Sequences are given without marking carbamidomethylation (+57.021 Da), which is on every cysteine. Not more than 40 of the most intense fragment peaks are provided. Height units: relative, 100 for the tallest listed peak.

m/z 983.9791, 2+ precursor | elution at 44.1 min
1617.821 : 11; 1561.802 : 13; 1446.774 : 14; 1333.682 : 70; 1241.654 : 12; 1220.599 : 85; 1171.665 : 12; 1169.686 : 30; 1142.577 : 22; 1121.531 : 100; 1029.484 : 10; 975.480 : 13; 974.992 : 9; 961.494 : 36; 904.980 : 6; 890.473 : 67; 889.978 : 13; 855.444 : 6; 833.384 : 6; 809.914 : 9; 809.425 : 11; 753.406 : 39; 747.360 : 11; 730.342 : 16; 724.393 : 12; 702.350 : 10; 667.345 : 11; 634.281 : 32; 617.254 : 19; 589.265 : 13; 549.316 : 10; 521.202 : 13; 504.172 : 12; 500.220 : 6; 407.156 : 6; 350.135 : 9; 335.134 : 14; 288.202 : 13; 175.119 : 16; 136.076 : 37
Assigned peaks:
y1 +R	175.119
y2 +I	288.202
y4 +NF	549.316
y6 +GF	753.406
y7 +H	890.473
y8 +A	961.494
y9 +C	1121.531
y10 +V	1220.599
y11 +L	1333.682
y11 2+	667.345
y12 +L	1446.774
y14 +GN	1617.821
y14 2+	809.425
b3 +DAY	350.135
b4 +G	407.156
b5 +N	521.202
b6 +L	634.281
b7 +L	747.360
b5-NH3	504.172
b6-NH3	617.254
b7-NH3	730.342
p-H2O 2+	974.992
p-NH3 2+	975.480
YGN internal	335.134
Imm-Y	136.076
Peptide matches:
1. DAYGNLLVCAHGFNFIR - 99%
Elemental formula: C89H131N25O24S
Mass error: -4.2 ppm
Share of listed intensity explained: 79%
Bonds covered: 12 of 16
Precursor neutral mass: 1965.944 Da

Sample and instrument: Organism: Homo sapiens. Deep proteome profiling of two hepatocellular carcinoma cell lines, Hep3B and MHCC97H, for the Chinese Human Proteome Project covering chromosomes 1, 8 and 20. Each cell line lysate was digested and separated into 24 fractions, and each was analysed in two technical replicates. Sample conditions: run type: fraction series; strain: Hep3B; material: cells; health: hepatocellular carcinoma; method: Q Exactive, data-dependent LC-MS/MS; fraction: fraction 17. Fragmentation used: HCD.